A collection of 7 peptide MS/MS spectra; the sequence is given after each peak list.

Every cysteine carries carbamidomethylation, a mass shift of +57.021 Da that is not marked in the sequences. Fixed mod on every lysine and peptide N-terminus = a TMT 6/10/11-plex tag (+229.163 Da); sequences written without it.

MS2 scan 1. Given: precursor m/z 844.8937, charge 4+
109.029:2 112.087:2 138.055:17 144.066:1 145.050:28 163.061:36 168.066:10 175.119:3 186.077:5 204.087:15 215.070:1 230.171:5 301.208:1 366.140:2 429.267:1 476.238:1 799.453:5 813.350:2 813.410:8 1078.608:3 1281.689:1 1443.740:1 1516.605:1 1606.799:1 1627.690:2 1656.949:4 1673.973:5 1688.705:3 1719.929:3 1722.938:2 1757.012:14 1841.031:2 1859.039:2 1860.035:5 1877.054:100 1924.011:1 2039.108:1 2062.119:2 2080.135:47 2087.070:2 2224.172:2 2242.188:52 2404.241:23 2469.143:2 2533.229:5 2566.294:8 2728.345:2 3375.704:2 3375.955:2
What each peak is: 175.12: y1 +R; 301.21: b1 +A; 429.27: b2 +Q; 799.45: b6; 138.06: oxonium HexNAc fragment; 144.07: oxonium HexNAc fragment; 168.07: oxonium HexNAc-2H2O; 186.08: oxonium HexNAc-H2O; 204.09: oxonium HexNAc; 366.14: oxonium HexHexNAc; 1673.97: Y0; 1877.05: Y1; 2080.14: Y2; 2242.19: Y3; 2404.24: Y4; 2566.29: Y5; 112.09: imm(R-NH3); 230.17: tag ion
Ranked matches:
1. AQAALDKAN[+1702.5813]ASR: 90%

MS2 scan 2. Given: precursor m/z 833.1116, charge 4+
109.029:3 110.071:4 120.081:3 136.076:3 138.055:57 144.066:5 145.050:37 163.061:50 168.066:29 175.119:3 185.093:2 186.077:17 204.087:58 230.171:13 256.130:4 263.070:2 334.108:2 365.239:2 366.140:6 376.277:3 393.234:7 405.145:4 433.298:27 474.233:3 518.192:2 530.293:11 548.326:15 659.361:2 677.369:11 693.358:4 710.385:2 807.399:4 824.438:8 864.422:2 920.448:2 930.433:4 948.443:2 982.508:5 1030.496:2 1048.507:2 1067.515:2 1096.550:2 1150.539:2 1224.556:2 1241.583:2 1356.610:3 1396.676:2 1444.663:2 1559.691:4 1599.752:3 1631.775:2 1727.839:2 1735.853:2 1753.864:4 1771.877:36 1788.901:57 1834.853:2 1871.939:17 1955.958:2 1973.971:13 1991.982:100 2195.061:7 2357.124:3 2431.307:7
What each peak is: 376.28: y1 +K; 433.30: y2 +G; 548.33: y3 +D; 677.37: y4 +E; 824.44: y5 +F; 982.51: y7 +GT; 1096.55: y8 +N; 1396.68: y10 +HY; 393.23: b1 +Y; 530.29: b2 +H; 693.36: b3 +Y; 807.40: b4 +N; 864.42: b5 +G; 1241.58: b8 +TFE; 1356.61: b9 +D; 659.36: y4-H2O; 948.44: b6-NH3; 474.23: b6-H2O++; 1224.56: b8-NH3; 365.24: a1; 138.06: oxonium HexNAc fragment; 144.07: oxonium HexNAc fragment; 168.07: oxonium HexNAc-2H2O; 186.08: oxonium HexNAc-H2O; 204.09: oxonium HexNAc; 366.14: oxonium HexHexNAc; 1788.90: Y0; 1991.98: Y1; 2195.06: Y2; 2357.12: Y3; 110.07: imm(H); 120.08: imm(F); 136.08: imm(Y); 230.17: tag ion
Ranked matches:
1. YHYN[+1540.5285]GTFEDGK: 90%

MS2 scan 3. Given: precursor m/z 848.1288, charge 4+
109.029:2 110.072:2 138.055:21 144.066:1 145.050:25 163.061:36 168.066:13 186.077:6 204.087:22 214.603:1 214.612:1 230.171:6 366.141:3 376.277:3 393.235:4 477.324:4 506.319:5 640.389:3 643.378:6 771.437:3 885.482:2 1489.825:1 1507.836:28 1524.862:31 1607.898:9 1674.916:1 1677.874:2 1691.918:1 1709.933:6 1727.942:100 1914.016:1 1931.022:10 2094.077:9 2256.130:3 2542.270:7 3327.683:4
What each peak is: 376.28: y1 +K; 477.32: y2 +T; 640.39: y3 +Y; 393.24: b1 +Y; 506.32: b2 +I; 643.38: b3 +H; 771.44: b4 +Q; 885.48: b5 +N; 138.06: oxonium HexNAc fragment; 144.07: oxonium HexNAc fragment; 168.07: oxonium HexNAc-2H2O; 186.08: oxonium HexNAc-H2O; 204.09: oxonium HexNAc; 366.14: oxonium HexHexNAc; 1524.86: Y0; 1727.94: Y1; 1931.02: Y2; 110.07: imm(H); 230.17: tag ion
Ranked matches:
1. YIHQN[+1864.6342]YTK: 90%

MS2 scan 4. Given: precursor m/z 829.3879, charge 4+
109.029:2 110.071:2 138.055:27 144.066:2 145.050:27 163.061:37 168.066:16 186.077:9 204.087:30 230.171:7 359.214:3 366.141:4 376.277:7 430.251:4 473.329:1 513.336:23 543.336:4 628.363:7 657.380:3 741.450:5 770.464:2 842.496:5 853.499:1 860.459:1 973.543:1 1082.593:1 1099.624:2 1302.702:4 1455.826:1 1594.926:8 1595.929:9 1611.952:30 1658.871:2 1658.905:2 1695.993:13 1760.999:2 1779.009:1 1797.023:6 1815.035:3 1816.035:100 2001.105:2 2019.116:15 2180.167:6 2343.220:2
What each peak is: 376.28: y1 +K; 513.34: y2 +H; 628.36: y3 +D; 741.45: y4 +L; 842.50: y5 +T; 359.21: b1 +E; 430.25: b2 +A; 543.34: b3 +I; 657.38: b4 +N; 770.46: b5 +I; 1099.62: b8 +TLD; 853.50: b6-H2O; 1082.59: b8-NH3; 138.06: oxonium HexNAc fragment; 144.07: oxonium HexNAc fragment; 168.07: oxonium HexNAc-2H2O; 186.08: oxonium HexNAc-H2O; 204.09: oxonium HexNAc; 366.14: oxonium HexHexNAc; 1611.95: Y0; 1815.04: Y1; 2180.17: Y3; 110.07: imm(H); 230.17: tag ion
Ranked matches:
1. EAIN[+1702.5813]ITLDHK: 90%

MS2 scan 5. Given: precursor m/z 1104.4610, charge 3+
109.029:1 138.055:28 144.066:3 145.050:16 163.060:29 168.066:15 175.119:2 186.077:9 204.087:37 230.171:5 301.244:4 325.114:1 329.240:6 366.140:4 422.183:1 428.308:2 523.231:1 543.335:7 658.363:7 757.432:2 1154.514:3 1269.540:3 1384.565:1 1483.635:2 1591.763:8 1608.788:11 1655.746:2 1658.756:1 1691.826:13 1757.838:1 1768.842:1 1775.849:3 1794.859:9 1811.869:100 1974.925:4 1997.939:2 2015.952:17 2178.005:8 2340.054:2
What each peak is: 175.12: y1 +R; 422.18: y3 +SC; 523.23: y4 +T; 329.24: b1 +V; 428.31: b2 +V; 543.34: b3 +D; 658.36: b4 +D; 757.43: b5 +V; 301.24: a1; 138.06: oxonium HexNAc fragment; 144.07: oxonium HexNAc fragment; 168.07: oxonium HexNAc-2H2O; 186.08: oxonium HexNAc-H2O; 204.09: oxonium HexNAc; 366.14: oxonium HexHexNAc; 1608.79: Y0; 1811.87: Y1; 230.17: tag ion
Ranked matches:
1. VVDDVSN[+1702.5813]QTSCR: 90%

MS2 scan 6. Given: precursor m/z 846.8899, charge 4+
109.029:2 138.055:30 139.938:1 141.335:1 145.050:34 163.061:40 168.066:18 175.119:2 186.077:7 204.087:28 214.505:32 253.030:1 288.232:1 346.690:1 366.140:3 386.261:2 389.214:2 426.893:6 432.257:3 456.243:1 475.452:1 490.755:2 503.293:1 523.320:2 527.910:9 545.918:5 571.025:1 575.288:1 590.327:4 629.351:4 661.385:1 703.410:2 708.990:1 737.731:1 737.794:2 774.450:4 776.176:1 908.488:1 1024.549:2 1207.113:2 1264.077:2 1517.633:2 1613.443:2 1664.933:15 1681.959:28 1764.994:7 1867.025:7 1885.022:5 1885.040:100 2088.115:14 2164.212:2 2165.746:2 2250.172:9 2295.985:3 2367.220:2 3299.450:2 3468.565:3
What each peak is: 175.12: y1 +R; 432.26: y4 +SIG; 503.29: y5 +A; 590.33: y6 +S; 703.41: y7 +L; 774.45: y8 +A; 386.26: b2 +GV; 523.32: b3 +H; 389.21: b6-H2O++; 138.06: oxonium HexNAc fragment; 168.07: oxonium HexNAc-2H2O; 186.08: oxonium HexNAc-H2O; 204.09: oxonium HexNAc; 366.14: oxonium HexHexNAc; 1681.96: Y0; 1885.04: Y1; 2088.12: Y2; 2250.17: Y3
Ranked matches:
1. GVHN[+1702.5813]ASLALSASIGR: 90%

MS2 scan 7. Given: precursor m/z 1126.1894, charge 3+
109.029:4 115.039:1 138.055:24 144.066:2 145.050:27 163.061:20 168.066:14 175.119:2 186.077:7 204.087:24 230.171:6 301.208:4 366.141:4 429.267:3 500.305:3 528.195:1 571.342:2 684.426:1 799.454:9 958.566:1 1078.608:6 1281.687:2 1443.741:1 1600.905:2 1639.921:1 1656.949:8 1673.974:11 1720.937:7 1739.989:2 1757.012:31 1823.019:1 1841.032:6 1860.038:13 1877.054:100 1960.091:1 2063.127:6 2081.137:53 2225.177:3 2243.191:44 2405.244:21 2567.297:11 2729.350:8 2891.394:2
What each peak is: 175.12: y1 +R; 301.21: b1 +A; 429.27: b2 +Q; 500.31: b3 +A; 571.34: b4 +A; 684.43: b5 +L; 799.45: b6 +D; 138.06: oxonium HexNAc fragment; 144.07: oxonium HexNAc fragment; 168.07: oxonium HexNAc-2H2O; 186.08: oxonium HexNAc-H2O; 204.09: oxonium HexNAc; 366.14: oxonium HexHexNAc; 528.20: oxonium Hex2HexNAc; 1673.97: Y0; 1877.05: Y1; 230.17: tag ion
Ranked matches:
1. AQAALDKAN[+1702.5813]ASR: 90%

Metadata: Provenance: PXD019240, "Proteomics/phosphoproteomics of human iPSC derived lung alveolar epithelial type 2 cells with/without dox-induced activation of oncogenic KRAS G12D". The sample was taken from Homo sapiens. The digest was prepared with trypsin. Instrument for these spectra: Q Exactive HF-X. Fragment peaks have been charge-reduced to 1+ wherever their charge could be determined.